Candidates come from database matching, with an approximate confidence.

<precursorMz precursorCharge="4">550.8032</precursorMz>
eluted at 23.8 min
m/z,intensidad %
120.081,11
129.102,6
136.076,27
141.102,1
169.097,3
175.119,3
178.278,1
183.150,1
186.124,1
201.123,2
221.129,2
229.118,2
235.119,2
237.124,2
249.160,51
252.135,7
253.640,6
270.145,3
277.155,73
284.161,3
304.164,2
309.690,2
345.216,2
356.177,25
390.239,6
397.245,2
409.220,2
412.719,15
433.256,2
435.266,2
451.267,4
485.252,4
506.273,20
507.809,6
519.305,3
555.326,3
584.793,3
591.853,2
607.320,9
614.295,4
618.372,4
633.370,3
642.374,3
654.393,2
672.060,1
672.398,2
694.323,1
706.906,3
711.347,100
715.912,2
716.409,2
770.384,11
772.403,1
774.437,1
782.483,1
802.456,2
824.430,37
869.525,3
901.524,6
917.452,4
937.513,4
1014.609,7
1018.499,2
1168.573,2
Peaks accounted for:
| m/z | ion |
|---|---|
| 175.119 | y1 |
| 409.220 | y3 |
| 506.273 | y4 |
| 253.640 | y4 2+ |
| 607.320 | y5 |
| 304.164 | y5 2+ |
| 770.384 | y6 |
| 917.452 | y7 |
| 1018.499 | y8 |
| 186.124 | b2 |
| 519.305 | b5 |
| 618.372 | b6 |
| 309.690 | b6 2+ |
| 802.456 | b8 |
| 901.524 | b9 |
| 451.267 | b9 2+ |
| 1014.609 | b10 |
| 507.809 | b10 2+ |
| 591.853 | b12 2+ |
| 642.374 | b13 2+ |
| 715.912 | b14 2+ |
| 1168.573 | y10-H2O |
| 584.793 | y10-H2O 2+ |
| 169.097 | b2-NH3 |
| 633.370 | b13-H2O 2+ |
| 706.906 | b14-H2O 2+ |
| 252.135 | internal PAT-H2O |
| 270.145 | internal PAT |
| 284.161 | internal VPS |
| 397.245 | internal PSVL |
| 433.256 | internal PHVV |
| 120.081 | F immonium |
| 136.076 | Y immonium |
| 716.409 | b14 2+ 13C |
Possible identities:
- GKPHVVPSVLPATFYTPFSR | 99%
Molecular formula: C105H158N26O26 | Calculated monoisotopic mass: 2199.1841 Da | Precursor mass error: -0.2 ppm | Cleavages seen: 13 of 19 | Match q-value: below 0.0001 | Neutral mass: 2199.184 Da | Order not shown by the fragments: G1-K2, P3-V5, P7-S8, P11-A12, F18-S19
Apparently also in the isolation window: YLLPEYFR, charge 2, m/z 550.79; its peaks: b2 277.155, b3 390.239, y3 485.252, y4 614.295, y5 711.347, y6 824.430, y7 937.513

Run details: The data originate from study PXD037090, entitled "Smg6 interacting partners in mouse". The biological source of the sample is Mus musculus. Recorded for this sample: material: chromatoid body from testis; genotype: control (Smg6 floxed, Ngn3-Cre negative); extract: DDX4 immunoprecipitation (chromatoid body isolation). The protease here was trypsin. Instrument used: LTQ Orbitrap Elite. Fragmentation used: HCD.